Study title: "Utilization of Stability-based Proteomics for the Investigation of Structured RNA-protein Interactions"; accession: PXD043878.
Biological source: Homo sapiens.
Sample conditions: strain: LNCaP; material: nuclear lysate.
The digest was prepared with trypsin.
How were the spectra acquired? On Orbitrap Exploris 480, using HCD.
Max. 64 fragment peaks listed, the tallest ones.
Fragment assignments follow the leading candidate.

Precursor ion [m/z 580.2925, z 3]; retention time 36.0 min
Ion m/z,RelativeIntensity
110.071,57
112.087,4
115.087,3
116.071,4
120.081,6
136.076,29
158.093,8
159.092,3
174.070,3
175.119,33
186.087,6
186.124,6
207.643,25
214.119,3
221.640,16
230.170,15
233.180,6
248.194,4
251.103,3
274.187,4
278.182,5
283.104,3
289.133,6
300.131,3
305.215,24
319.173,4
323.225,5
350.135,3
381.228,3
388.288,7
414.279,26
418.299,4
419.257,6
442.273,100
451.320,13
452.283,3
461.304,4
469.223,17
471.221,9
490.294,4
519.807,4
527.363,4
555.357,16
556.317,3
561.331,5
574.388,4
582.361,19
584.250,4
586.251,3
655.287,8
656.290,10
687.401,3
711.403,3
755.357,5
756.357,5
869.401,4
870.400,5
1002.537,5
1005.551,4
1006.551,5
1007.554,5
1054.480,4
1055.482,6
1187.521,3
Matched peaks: 175.119: y(1); 469.223: y(3); 584.250: y(4); 655.287: y(5); 442.273: b(1); 221.640: b(1)^2+; 555.357: b(2); 278.182: b(2)^2+; 158.093: y(1)-NH3; 289.133: y(2)-NH3; 414.279: a(1); 527.363: a(2); 186.087: GQ internal; 186.124: NV-CO internal; 214.119: NV internal; 300.131: GQN internal; 350.135: ADY internal; 110.071: immonium H; 112.087: immonium R-NH3; 136.076: immonium Y; 305.215: tag ion
Sequence: [+304.2071]-HIMGQNVADYMR - confident, 99%
Calculated mass: 1737.8615 Da
Error: -3.4 ppm
Intensity explained: 60%
Backbone bonds with an ion: 6 of 11
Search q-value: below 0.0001
Protein: Large ribosomal subunit protein uL18 (RPL5, P46777)
Organism: Homo sapiens
Neutral mass: 1737.856 Da